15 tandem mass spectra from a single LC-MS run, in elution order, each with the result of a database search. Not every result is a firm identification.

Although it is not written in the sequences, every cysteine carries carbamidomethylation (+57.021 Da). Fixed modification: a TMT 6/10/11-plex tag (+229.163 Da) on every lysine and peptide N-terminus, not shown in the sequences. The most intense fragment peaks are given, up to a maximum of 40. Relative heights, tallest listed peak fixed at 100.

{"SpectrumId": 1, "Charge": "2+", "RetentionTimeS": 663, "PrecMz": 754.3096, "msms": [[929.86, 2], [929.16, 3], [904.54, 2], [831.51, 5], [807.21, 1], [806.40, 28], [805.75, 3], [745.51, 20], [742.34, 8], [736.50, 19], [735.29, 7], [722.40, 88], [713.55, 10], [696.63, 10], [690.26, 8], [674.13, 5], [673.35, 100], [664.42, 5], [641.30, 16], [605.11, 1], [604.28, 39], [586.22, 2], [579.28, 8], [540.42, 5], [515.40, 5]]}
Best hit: M[Oxidation]SDTGS[Phospho]PGM[Oxidation]QR
ID confidence: 85%
Not ruled out: M[Oxidation]SDT[Phospho]GSPGM[Oxidation]QR [5%]
Localization is not certain.
Peak annotations for the leading candidate:
604.28,y5
929.16,y8
579.28,b3
673.35,y6-H3PO4
831.51,y8-H3PO4
806.40,b6-H3PO4
745.51,p-H2O++
605.11,y5 M+1
807.21,b6-H3PO4 M+1

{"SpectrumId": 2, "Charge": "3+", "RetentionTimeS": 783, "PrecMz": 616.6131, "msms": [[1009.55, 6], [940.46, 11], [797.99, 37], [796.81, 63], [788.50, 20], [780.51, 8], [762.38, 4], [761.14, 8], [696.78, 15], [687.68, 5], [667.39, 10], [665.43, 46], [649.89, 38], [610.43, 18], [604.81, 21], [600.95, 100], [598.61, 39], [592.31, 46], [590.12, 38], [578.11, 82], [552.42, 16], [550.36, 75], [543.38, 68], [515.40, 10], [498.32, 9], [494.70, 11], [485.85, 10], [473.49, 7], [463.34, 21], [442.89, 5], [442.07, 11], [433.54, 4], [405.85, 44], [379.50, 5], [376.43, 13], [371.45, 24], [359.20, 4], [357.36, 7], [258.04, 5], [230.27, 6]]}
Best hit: ERPES[Phospho]CDDSSK
ID confidence: 99%
Peak annotations:
376.43,y1
463.34,y2
550.36,y3
665.43,y4
780.51,y5
940.46,y6
667.39,y9++
515.40,b2
371.45,b4++
592.31,b7++
649.89,b8++
1009.55,y7-H3PO4
498.32,b2-NH3
405.85,b5-H3PO4++
485.85,b6-H3PO4++
543.38,b7-H3PO4++
600.95,b8-H3PO4++
687.68,b10-H3PO4++

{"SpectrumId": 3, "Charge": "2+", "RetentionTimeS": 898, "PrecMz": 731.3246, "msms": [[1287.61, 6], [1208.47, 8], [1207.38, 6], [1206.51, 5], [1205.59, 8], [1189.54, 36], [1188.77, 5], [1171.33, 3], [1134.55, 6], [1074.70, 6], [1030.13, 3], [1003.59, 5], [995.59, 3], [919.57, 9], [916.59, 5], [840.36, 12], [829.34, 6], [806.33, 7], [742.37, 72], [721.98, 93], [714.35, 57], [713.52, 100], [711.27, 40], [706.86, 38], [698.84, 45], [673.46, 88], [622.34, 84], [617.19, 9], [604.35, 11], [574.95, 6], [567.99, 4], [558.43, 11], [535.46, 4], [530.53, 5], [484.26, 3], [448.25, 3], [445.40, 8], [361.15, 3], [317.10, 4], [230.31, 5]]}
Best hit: SQLS[Phospho]DSSSADR
ID confidence: 99%
Peak annotations:
361.15,y3
448.25,y4
535.46,y5
622.34,y6
445.40,b2
558.43,b3
840.36,b5
1287.61,b10
604.35,y6-H2O
806.33,y8-H3PO4
919.57,y9-H3PO4
742.37,b5-H3PO4
916.59,b7-H3PO4
1003.59,b8-H3PO4
1074.70,b9-H3PO4
1189.54,b10-H3PO4
530.53,a3
721.98,p-H2O++

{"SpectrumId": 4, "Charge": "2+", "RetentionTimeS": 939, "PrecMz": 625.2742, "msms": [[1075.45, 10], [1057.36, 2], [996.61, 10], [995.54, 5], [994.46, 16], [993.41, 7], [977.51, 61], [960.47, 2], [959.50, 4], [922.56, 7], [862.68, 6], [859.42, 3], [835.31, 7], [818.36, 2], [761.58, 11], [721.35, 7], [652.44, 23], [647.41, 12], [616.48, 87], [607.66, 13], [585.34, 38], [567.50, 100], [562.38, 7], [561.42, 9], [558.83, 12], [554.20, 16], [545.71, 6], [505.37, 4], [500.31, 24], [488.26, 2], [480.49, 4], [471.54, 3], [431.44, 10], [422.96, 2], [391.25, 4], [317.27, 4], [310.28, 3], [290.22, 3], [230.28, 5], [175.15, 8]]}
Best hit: SNS[Phospho]FNTDR
ID confidence: 98%
Peak annotations:
175.15,y1
290.22,y2
391.25,y3
505.37,y4
652.44,y5
317.27,b1
431.44,b2
859.42,b5
1075.45,b7
488.26,y4-NH3
721.35,y6-H3PO4
835.31,y7-H3PO4
500.31,b3-H3PO4
647.41,b4-H3PO4
761.58,b5-H3PO4
862.68,b6-H3PO4
977.51,b7-H3PO4
1057.36,b7-H2O
616.48,p-H2O++

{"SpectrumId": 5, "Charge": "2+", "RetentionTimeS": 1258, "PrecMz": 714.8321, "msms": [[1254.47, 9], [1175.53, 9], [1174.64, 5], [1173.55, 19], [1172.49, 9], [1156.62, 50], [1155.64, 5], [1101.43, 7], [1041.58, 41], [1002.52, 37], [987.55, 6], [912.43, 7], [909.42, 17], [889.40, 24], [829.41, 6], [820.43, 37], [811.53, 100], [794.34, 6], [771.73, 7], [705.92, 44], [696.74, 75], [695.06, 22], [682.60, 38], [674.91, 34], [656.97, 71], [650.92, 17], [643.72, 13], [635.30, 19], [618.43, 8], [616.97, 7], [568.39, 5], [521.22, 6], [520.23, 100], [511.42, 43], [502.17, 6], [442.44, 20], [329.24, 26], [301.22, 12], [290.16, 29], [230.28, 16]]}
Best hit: VLS[Phospho]GQDTEDR
ID confidence: 99%
Peak annotations:
290.16,y2
520.23,y4
635.30,y5
820.43,y7
987.55,y8
329.24,b1
442.44,b2
794.34,b5
909.42,b6
1254.47,b9
502.17,y4-H2O
889.40,y8-H3PO4
1002.52,y9-H3PO4
511.42,b3-H3PO4
568.39,b4-H3PO4
811.53,b6-H3PO4
912.43,b7-H3PO4
1041.58,b8-H3PO4
1156.62,b9-H3PO4
301.22,a1
705.92,p-H2O++
521.22,y4 M+1

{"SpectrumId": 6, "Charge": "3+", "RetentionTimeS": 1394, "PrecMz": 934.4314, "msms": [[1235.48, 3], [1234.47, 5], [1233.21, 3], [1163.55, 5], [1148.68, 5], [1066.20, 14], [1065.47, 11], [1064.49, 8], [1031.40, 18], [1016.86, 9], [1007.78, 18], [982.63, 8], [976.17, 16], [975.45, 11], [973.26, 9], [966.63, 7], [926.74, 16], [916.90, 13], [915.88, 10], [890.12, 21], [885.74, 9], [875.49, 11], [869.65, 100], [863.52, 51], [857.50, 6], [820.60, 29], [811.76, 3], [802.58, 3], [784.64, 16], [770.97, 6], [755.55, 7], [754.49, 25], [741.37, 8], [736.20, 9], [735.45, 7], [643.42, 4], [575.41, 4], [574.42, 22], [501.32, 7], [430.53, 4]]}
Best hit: AEAPSS[Phospho]PDVAPAGKEDS[Phospho]PSASGR
ID confidence: 70%
Not ruled out: AEAPS[Phospho]SPDVAPAGKEDS[Phospho]PSASGR [15%]; anything else [15%]
Localization is not certain.
Peak annotations for the leading candidate:
574.42,y6
741.37,y7
736.20,y12++
784.64,y13++
869.65,y15++
975.45,y17++
430.53,b2
501.32,b3
1064.49,b8
1163.55,b9
1234.47,b10
1031.40,b16++
643.42,y7-H3PO4
770.97,y14-H3PO4++
754.49,b6-H3PO4
1233.21,b20-H2O++
926.74,y17-H3PO4++ or y16++
1065.47,b17-H3PO4++ or b9-H3PO4
575.41,y6 M+1
755.55,b6-H3PO4 M+1
1235.48,b10 M+1

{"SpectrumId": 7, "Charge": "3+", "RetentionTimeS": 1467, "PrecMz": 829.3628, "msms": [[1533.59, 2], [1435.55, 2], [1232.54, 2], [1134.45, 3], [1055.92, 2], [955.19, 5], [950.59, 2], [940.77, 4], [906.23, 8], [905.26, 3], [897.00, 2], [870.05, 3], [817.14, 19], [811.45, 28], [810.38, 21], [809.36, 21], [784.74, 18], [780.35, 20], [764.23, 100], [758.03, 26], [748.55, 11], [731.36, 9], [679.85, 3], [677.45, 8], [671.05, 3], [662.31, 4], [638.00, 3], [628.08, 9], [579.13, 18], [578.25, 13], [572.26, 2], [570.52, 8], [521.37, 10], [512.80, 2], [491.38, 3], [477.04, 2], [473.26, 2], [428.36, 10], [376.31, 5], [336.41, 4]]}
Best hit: SRVVS[Phospho]DADDS[Phospho]DSDAVSDK
ID confidence: 65%
Not ruled out: SRVVS[Phospho]DADDSDS[Phospho]DAVSDK [20%]; S[Phospho]RVVSDADDS[Phospho]DSDAVSDK [10%]; S[Phospho]RVVSDADDSDS[Phospho]DAVSDK [5%]
Localization is not certain.
Peak annotations for the leading candidate:
376.31,y1
491.38,y2
578.25,y3
677.45,y4
748.55,y5
950.59,y7
1232.54,y9
1533.59,y12
572.26,b3
336.41,b4++
570.52,b8++
628.08,b9++
870.05,b13++
905.26,b14++
955.19,b15++
1055.92,b17++
731.36,y5-NH3
1134.45,y9-H3PO4
1435.55,y12-H3PO4
428.36,b6-H3PO4++
521.37,b8-H3PO4++
579.13,b9-H3PO4++
662.31,b10-H3PO4++
906.23,b15-H3PO4++

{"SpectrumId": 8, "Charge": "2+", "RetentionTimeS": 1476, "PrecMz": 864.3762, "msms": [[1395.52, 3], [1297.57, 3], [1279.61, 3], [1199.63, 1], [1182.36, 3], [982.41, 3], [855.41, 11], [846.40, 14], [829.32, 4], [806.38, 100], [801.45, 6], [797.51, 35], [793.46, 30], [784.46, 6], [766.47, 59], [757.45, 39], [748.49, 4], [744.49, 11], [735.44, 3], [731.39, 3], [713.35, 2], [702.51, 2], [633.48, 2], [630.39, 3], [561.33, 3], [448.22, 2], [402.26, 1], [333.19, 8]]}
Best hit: TASGSS[Phospho]VTS[Phospho]LDGTR
ID confidence: 20%
Not ruled out: TAS[Phospho]GSSVTS[Phospho]LDGTR [15%]; TASGS[Phospho]SVTS[Phospho]LDGTR [15%]; TASGSS[Phospho]VT[Phospho]SLDGTR [10%]; anything else [40%]
Localization is not certain.
Peak annotations for the leading candidate:
333.19,y3
448.22,y4
561.33,y5
829.32,y7
1182.36,y10
402.26,b2
633.48,b5
1395.52,b11
630.39,y6-H3PO4
731.39,y7-H3PO4
702.51,b6-H3PO4
801.45,b7-H3PO4
982.41,b8-H2O
1297.57,b11-H3PO4
855.41,p-H2O++

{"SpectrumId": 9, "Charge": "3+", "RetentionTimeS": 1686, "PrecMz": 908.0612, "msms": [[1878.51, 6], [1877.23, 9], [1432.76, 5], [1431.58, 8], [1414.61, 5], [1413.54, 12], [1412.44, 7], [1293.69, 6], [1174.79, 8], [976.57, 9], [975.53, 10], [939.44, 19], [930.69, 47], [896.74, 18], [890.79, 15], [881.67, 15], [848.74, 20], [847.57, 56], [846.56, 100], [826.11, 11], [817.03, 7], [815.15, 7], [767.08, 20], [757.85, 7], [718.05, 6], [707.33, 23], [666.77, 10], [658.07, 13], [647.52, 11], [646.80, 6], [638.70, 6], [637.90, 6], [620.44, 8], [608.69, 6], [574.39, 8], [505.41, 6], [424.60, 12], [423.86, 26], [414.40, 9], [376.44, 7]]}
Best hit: AISEDSGCDS[Phospho]VTDTEPEDEK
ID confidence: 35%
Not ruled out: AISEDS[Phospho]GCDSVTDTEPEDEK [30%]; AIS[Phospho]EDSGCDSVTDTEPEDEK [20%]; anything else [15%]
Localization is not certain.
Peak annotations for the leading candidate:
376.44,y1
505.41,y2
620.44,y3
846.56,y5
423.86,y5++
975.53,y6
646.80,y9++
414.40,b2
637.90,y9-H2O++
815.15,b13-H2O++
847.57,y5 M+1

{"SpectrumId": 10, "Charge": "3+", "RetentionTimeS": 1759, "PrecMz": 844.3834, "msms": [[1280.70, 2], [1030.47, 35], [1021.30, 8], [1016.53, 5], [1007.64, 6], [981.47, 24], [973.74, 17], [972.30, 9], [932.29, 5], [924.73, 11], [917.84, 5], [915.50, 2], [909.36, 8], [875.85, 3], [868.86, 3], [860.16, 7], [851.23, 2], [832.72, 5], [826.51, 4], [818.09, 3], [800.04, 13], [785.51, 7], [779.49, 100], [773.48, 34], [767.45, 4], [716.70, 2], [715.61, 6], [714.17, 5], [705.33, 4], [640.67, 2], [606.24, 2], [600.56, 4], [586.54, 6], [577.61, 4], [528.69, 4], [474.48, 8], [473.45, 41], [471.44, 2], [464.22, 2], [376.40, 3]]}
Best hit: TAS[Phospho]ETRS[Phospho]EGSEYEEIPK
ID confidence: 70%
Not ruled out: T[Phospho]ASETRS[Phospho]EGSEYEEIPK [10%]; TASET[Phospho]RS[Phospho]EGSEYEEIPK [5%]
Localization is not certain.
Peak annotations for the leading candidate:
376.40,y1
473.45,y2
586.54,y3
715.61,y4
1007.64,y6
1280.70,y9
917.84,y13++
826.51,y5-H2O
818.09,y12-H3PO4++
868.86,y13-H3PO4++
1016.53,y15-H3PO4++
471.44,b3-H3PO4
600.56,b4-H3PO4
577.61,b8-H3PO4++
714.17,b11-H3PO4++
860.16,b13-H3PO4++
924.73,b14-H3PO4++
474.48,y2 M+1
716.70,y4 M+1

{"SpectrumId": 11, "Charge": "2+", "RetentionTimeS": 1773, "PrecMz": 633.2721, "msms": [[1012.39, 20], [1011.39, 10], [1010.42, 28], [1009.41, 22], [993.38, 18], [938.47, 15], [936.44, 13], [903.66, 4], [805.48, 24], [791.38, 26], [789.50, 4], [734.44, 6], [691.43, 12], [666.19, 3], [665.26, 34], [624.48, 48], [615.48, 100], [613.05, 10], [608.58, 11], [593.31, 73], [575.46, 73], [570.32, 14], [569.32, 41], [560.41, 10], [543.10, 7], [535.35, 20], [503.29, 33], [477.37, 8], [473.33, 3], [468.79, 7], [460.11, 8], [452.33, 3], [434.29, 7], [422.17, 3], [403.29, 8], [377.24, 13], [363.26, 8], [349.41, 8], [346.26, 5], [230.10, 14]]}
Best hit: FGS[Phospho]GMNMGR
ID confidence: 99%
Peak annotations:
363.26,y3
477.37,y4
665.26,y6
377.24,b1
434.29,b2
789.50,b5
903.66,b6
346.26,y3-NH3
460.11,y4-NH3
734.44,y7-H3PO4
791.38,y8-H3PO4
503.29,b3-H3PO4
560.41,b4-H3PO4
691.43,b5-H3PO4
805.48,b6-H3PO4
936.44,b7-H3PO4
993.38,b8-H3PO4
349.41,a1
624.48,p-H2O++
666.19,y6 M+1

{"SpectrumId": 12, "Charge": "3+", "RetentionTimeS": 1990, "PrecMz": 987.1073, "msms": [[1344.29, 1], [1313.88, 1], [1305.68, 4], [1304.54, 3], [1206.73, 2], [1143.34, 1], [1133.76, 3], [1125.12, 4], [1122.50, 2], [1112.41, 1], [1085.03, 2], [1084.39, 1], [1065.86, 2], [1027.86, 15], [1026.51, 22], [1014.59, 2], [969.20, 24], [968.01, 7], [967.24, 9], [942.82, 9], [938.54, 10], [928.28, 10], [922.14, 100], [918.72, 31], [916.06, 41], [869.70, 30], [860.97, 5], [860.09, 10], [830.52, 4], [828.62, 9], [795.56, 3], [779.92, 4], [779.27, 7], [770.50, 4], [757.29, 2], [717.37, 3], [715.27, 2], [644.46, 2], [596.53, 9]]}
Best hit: GPPDFS[Phospho]SDEEREPT[Phospho]PVLGSGAAAAGR
ID confidence: 55%
Not ruled out: GPPDFSS[Phospho]DEEREPT[Phospho]PVLGSGAAAAGR [35%]
Localization is not certain.
Peak annotations for the leading candidate:
830.52,y10
1026.51,y12
1304.54,y14
795.56,y16++
860.09,y17++
596.53,b4
1112.41,b8
828.62,b12++
1206.73,y14-H3PO4
1133.76,y22-H3PO4++
779.27,b12-H3PO4++
918.72,b14-H3PO4++
967.24,b15-H3PO4++ or b14++

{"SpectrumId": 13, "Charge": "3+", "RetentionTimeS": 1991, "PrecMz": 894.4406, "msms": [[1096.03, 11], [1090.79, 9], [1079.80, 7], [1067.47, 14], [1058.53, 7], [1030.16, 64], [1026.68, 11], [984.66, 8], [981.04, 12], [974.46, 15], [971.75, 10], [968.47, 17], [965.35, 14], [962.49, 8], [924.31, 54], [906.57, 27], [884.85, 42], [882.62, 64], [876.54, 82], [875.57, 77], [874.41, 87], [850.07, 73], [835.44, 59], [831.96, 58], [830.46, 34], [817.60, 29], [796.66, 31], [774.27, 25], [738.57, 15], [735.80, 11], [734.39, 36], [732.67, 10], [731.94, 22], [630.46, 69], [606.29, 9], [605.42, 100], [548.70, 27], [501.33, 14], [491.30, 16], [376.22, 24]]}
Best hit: SLAEPATS[Phospho]PGGNAEALATEGGDK
ID confidence: 85%
Not ruled out: SLAEPAT[Phospho]SPGGNAEALATEGGDK [10%]
Localization is not certain.
Peak annotations for the leading candidate:
376.22,y1
491.30,y2
605.42,y4
734.39,y5
835.44,y6
906.57,y7
1026.68,y19++
501.33,b3
796.66,b14++
831.96,b15++
924.31,b17++
974.46,b18++
1067.47,b20++
1096.03,b21++
968.47,b8-H3PO4
1030.16,b19-H2O++
1058.53,b20-H2O++
630.46,b4 or b11-H2O++
1090.79,y9 or y20++
606.29,y4 M+1

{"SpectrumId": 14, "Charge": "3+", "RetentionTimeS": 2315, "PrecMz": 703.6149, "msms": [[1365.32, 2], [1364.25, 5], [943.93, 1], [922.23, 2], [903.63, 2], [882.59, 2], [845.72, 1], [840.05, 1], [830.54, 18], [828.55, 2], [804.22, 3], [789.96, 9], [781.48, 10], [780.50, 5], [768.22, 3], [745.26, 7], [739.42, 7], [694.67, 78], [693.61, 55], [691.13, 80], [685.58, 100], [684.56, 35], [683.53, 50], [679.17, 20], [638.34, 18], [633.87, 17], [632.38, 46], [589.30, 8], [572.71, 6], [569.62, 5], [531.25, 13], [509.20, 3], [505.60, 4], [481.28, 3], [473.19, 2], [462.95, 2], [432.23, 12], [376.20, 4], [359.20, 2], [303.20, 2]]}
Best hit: YYS[Phospho]DS[Phospho]DDELTVEQR
ID confidence: 45%
Not ruled out: YY[Phospho]SDS[Phospho]DDELTVEQR [15%]; YY[Phospho]S[Phospho]DSDDELTVEQR [10%]; Y[Phospho]YS[Phospho]DSDDELTVEQR [10%]; anything else [20%]
Localization is not certain.
Peak annotations for the leading candidate:
303.20,y2
432.23,y3
531.25,y4
632.38,y5
745.26,y6
693.61,y11++
1364.25,b8
739.42,b9++
789.96,b10++
768.22,y12-H2O++
569.62,b7-H3PO4++
633.87,b8-H3PO4++
830.54,b11-H2O++
1365.32,b8 M+1

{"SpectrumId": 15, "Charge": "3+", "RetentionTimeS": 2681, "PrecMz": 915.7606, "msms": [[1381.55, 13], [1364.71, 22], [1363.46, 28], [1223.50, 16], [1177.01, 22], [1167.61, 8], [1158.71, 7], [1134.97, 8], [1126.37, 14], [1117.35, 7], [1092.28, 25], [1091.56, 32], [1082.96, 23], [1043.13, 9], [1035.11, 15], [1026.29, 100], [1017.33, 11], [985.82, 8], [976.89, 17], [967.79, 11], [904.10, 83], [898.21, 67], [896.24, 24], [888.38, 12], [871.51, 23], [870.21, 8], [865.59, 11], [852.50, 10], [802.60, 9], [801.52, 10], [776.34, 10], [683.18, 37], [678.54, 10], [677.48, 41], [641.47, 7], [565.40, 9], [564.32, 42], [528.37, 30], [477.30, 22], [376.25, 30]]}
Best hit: AAS[Phospho]ADS[Phospho]TTEGTPADGFTVLSTK
ID confidence: 35%
Not ruled out: AASADS[Phospho]T[Phospho]TEGTPADGFTVLSTK [10%]; AAS[Phospho]ADST[Phospho]TEGTPADGFTVLSTK [10%]; AASADS[Phospho]TT[Phospho]EGTPADGFTVLSTK [10%]; anything else [35%]
Localization is not certain.
Peak annotations for the leading candidate:
376.25,y1
477.30,y2
564.32,y3
677.48,y4
776.34,y5
1364.71,y11
683.18,y11++
1381.55,b11
1035.11,b18++
1091.56,b19++
1134.97,b20++
1363.46,b11-H2O
852.50,b15-H2O++
985.82,b17++ or b18-H3PO4++
1223.50,b9 or y21++
565.40,y3 M+1
678.54,y4 M+1

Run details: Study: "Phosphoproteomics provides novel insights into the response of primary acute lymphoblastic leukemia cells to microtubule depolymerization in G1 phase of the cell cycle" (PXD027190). Organism(s): Homo sapiens. The sample: strain: ALL-5 primary acute lymphoblastic leukemia cells; material: cells (G1 phase, elutriated); health: acute lymphoblastic leukemia; medium: Iscove's Modified Dulbecco's Medium with supplements; extract: phosphopeptide enriched (TiO2 and Fe-NTA). Digestion of the proteins employed trypsin. For these measurements the instrument was Orbitrap Fusion Lumos. The fragment scans are low resolution (about ±0.5 m/z).